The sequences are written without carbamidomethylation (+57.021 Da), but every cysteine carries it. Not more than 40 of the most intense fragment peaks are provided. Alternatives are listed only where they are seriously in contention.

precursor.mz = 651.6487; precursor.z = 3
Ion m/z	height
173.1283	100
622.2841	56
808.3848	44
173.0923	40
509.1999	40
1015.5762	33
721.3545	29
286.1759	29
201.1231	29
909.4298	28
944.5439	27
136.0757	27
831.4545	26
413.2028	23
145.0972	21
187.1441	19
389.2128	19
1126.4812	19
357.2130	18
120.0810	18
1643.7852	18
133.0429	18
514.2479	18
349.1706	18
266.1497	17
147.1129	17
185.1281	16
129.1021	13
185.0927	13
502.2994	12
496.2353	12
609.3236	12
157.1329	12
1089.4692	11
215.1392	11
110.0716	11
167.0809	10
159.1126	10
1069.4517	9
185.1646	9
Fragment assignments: 147.11 (y1) | 349.17 (y3) | 509.20 (y4) | 622.28 (y5) | 721.35 (y6) | 808.38 (y7) | 909.43 (y8) | 1069.45 (y9) | 1126.48 (y10) | 201.12 (b2) | 129.10 (y1-H2O) | 173.13 (a2) | 167.08 (internal PS-H2O) | 185.09 (internal PS) | 187.14 (internal TL-CO) | 215.14 (internal TL) | 413.20 (internal PSVE) | 514.25 (internal PSVET) | 133.04 (imm. C(cam))
Peptide candidates: {"SLPSVETLGCTSVICSDK": 0.95}
Monoisotopic mass: 1951.9231 Da; Precursor mass error: +0.6 ppm; Explained intensity: 56%; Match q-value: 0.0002; Observed mass: 1951.924 Da; Residues the ladder does not order: S1-L2, P3-L8, S16-D17

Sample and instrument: The sample was prepared from Danio rerio. Sample conditions: material: larval heads. Protease used: trypsin. The data come from Q Exactive. Fragment peaks have been charge-reduced to 1+ wherever their charge could be determined.